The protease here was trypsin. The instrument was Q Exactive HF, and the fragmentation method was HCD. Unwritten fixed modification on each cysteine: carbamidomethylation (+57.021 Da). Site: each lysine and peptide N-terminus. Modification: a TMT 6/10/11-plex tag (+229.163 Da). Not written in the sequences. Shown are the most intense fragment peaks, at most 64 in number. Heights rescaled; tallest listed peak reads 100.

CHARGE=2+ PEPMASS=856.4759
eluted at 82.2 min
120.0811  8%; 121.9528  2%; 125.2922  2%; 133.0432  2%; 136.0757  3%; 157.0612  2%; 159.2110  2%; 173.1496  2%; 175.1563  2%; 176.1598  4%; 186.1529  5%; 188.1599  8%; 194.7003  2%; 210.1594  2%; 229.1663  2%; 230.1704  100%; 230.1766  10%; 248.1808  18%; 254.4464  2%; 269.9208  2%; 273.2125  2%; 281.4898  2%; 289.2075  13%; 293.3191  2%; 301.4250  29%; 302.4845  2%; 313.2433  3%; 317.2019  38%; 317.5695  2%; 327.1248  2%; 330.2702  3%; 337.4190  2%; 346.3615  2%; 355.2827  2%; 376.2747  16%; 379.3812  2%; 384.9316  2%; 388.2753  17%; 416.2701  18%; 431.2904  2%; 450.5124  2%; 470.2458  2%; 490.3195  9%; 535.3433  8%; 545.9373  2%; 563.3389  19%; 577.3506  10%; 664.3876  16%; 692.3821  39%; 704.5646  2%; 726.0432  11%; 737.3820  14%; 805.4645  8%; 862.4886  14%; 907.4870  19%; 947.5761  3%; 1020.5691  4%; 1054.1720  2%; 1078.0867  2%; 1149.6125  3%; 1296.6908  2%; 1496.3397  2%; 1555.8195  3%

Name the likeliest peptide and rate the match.
SVFEIGLCSNK
Match confidence: very strong

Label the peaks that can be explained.
imm(F) 120.0811
imm(C(cam)) 133.0432
intact tag 230.1704
a1 289.2075
b1 317.2019
y1 376.2747
a2 388.2753
b2 416.2701
y2 490.3195
a3 535.3433
b3 563.3389
y3 577.3506
a4 664.3876
b4 692.3821
y4 737.3820
b5 805.4645
b6 862.4886
y6 907.4870
y7 1020.5691
y8 1149.6125
y9 1296.6908

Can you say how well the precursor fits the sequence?
By calculation the m/z is 856.4763, which means an error of -0.5 ppm.

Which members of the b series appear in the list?
b1, b2, b3, b4, b5 and b6.

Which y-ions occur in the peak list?
y1, y2, y3, y4, y6, y7, y8 and y9.